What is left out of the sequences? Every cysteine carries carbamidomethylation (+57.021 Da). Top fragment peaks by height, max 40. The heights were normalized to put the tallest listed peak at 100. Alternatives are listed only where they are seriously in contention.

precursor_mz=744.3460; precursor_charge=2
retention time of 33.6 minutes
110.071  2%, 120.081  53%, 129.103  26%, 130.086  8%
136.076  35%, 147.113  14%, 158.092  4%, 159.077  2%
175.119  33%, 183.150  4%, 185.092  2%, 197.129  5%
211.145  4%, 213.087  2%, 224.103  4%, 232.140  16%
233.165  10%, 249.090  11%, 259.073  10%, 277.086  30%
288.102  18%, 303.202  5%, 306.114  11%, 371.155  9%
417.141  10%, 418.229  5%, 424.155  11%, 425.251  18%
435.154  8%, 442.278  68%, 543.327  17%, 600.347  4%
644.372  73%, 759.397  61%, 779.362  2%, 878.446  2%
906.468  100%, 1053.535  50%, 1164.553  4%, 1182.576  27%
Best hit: GTM(ox)EFFDTTPLGR - high, 99%
Modified residues: oxidation on M3; Formula: C65H98N16O22S; Precursor mass error: +0.8 ppm; Matched intensity: 84%; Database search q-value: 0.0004; From protein: Multidrug resistance protein (LMXM_23_0220, E9AW23); Position in protein: 1042-1054; Protein's organism: Leishmania mexicana; Precursor neutral mass: 1486.677 Da; Residues whose order the peaks leave open: G1-T2, P10-L11
Ion assignments:
- immonium F, 120.081
- y_1-NH3, 158.092
- b_2, 159.077
- y_1, 175.119
- int PL-CO, 183.150
- int PL, 211.145
- y_2, 232.140
- int TM(ox), 249.090
- int M(ox)E-H2O, 259.073
- int M(ox)E, 277.086
- b_3-H2O, 288.102
- b_3, 306.114
- b_4-CH4SO, 371.155
- b_4-H2O, 417.141
- int M(ox)EF, 424.155
- y_4-NH3, 425.251
- b_4, 435.154
- y_4, 442.278
- y_5, 543.327
- y_6, 644.372
- y_7, 759.397
- y_8, 906.468
- y_9, 1053.535
- y_10, 1182.576

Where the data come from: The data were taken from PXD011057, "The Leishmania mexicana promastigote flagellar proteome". Organism of origin: Leishmania mexicana MHOM/GT/2001/U1103. The sample: run type: fraction series; time: promastigote stage; material: deflagellated cell bodies; extract: detergent-soluble (1% octylglucoside supernatant); fraction: gel slice 3. Protease for the digest: trypsin. The mass spectrometer used for acquisition was Q Exactive.